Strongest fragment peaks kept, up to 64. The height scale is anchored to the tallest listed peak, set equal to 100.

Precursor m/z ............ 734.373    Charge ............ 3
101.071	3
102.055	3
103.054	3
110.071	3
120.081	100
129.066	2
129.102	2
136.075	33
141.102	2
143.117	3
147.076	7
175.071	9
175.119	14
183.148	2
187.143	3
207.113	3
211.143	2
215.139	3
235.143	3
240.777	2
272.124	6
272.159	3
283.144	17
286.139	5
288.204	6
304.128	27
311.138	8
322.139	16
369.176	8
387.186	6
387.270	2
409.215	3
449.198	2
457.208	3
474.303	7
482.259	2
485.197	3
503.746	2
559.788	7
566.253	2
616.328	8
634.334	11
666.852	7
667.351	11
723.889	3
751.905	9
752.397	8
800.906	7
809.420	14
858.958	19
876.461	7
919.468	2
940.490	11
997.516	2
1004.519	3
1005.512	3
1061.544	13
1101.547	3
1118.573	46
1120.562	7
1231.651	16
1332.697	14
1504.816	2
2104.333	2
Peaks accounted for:
1005.512 y8
667.351 y12²⁺
723.889 y13²⁺
752.397 y14²⁺
809.420 y15²⁺
858.958 y16²⁺
940.490 y17²⁺
175.071 b2
322.139 b3
485.197 b4
1101.547 y10-H2O
800.906 y15-NH3²⁺
304.128 b3-H2O
566.253 b5-H2O
147.076 a2
457.208 a4
187.143 LT-CO internal
215.139 LT internal
272.159 GLT internal
283.144 FY-CO internal
311.138 FY internal
101.071 immonium Q
120.081 immonium F
136.075 immonium Y
Best hit: SSFYVNGLTLGGQKC[Carbamidomethyl]SVIRD - probable, 90%
Elemental formula: C95H153N27O31S | Monoisotopic mass: 2200.0947 Da | Matched intensity: 56%

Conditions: Organism of origin: Homo sapiens. Sample conditions: extract: diGly (K-epsilon-GG) ubiquitin remnant enrichment; method: triplex SILAC (light/medium/heavy), basic reversed-phase fractionation, Q Exactive; silac mix: light lenalidomide 1 uM, medium lenalidomide 0.1 uM, heavy DMSO; fraction: 4. These are HCD spectra.